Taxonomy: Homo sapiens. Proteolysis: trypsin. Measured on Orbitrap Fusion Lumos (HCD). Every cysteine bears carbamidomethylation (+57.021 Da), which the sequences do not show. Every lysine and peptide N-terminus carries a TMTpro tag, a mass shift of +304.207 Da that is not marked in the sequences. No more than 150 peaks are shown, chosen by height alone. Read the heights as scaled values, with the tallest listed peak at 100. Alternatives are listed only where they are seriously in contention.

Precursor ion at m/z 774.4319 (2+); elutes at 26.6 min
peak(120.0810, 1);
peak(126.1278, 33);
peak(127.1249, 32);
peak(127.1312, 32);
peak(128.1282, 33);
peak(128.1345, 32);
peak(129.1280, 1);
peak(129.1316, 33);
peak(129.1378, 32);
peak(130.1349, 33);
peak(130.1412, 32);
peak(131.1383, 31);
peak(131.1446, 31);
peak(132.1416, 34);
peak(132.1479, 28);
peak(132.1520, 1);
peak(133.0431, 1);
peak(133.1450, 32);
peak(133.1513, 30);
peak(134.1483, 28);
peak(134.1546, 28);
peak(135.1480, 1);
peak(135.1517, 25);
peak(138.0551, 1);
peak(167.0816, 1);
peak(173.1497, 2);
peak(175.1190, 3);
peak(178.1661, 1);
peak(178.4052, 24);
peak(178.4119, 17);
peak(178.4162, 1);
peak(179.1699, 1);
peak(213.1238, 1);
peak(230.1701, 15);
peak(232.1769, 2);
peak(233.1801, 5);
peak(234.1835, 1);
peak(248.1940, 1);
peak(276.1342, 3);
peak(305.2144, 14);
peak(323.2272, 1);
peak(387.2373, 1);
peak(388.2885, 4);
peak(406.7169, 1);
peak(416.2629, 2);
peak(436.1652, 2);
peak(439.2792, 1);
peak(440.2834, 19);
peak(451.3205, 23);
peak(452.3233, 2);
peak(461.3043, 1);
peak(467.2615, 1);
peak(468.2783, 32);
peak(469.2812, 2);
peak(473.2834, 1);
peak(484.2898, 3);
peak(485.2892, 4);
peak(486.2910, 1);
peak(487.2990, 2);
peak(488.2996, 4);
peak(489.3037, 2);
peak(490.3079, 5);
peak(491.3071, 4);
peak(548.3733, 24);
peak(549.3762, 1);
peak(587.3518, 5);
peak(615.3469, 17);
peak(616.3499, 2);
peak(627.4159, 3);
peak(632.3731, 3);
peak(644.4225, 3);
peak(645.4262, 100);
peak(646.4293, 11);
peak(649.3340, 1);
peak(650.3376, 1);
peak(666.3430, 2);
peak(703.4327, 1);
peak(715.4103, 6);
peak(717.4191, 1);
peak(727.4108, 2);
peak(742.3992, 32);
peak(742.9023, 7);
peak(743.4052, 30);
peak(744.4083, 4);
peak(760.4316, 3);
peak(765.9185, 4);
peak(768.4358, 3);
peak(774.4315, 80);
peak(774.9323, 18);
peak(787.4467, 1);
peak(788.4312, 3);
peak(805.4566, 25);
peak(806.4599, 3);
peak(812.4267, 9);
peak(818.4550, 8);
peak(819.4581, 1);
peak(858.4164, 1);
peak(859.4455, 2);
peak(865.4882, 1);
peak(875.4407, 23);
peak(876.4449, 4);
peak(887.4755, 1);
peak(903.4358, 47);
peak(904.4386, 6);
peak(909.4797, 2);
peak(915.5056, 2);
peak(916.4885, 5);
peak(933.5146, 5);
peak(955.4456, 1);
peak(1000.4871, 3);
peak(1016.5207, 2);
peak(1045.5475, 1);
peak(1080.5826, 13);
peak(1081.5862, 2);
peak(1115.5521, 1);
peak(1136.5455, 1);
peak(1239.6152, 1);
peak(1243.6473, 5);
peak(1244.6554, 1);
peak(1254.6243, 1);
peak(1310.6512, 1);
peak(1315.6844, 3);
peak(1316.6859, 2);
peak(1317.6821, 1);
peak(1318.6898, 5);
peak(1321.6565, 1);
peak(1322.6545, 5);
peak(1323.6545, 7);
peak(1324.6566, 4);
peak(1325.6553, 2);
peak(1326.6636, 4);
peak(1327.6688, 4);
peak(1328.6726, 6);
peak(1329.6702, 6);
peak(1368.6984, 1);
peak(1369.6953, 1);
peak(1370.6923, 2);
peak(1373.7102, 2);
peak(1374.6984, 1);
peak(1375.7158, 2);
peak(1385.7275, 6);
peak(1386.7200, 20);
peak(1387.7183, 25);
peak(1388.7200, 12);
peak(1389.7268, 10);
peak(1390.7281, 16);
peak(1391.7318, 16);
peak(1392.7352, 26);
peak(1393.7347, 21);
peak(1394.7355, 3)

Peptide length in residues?
Number of residues: 7.

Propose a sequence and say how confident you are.
YFQCPPK
ID confidence: very strong

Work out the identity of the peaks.
451.3205 [y1], 548.3733 [y2], 645.4262 [y3], 805.4566 [y4], 933.5146 [y5], 467.2615 [y5(2+)], 1080.5826 [y6], 468.2783 [b1], 615.3469 [b2], 903.4358 [b4], 1000.4871 [b5], 627.4159 [y3-18], 787.4467 [y4-18], 788.4312 [y4-17], 916.4885 [y5-17], 440.2834 [a1], 587.3518 [a2], 715.4103 [a3], 875.4407 [a4], 765.9185 [prec-17(2+)], 774.4315 [prec(2+)], 276.1342 [int(FQ)], 436.1652 [int(FQC)], 120.0810 [imm. F], 133.0431 [imm. C(cam)], 305.2144 [cleaved tag], 126.1278 [tag reporter], 127.1249 [tag reporter], 127.1312 [tag reporter], 128.1282 [tag reporter], 128.1345 [tag reporter], 129.1280 [tag reporter], 129.1316 [tag reporter], 129.1378 [tag reporter], 130.1349 [tag reporter], 130.1412 [tag reporter], 131.1383 [tag reporter], 131.1446 [tag reporter], 132.1416 [tag reporter], 132.1479 [tag reporter], 132.1520 [tag reporter], 133.1450 [tag reporter], 133.1513 [tag reporter], 134.1483 [tag reporter], 134.1546 [tag reporter], 135.1480 [tag reporter], 135.1517 [tag reporter], 452.3233 [y1 isotope], 469.2812 [b1 isotope], 549.3762 [y2 isotope], 616.3499 [b2 isotope], 646.4293 [y3 isotope], 774.9323 [prec(2+) isotope], 806.4599 [y4 isotope], 876.4449 [a4 isotope], 904.4386 [b4 isotope], 1081.5862 [y6 isotope]

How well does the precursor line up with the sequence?
Calculated m/z 774.4304 implies an error of +1.9 ppm.

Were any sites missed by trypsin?
No site was missed.

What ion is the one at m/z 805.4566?
For m/z 805.4566, the assignment is y4: the last 4 residues (CPPK), charge 1+.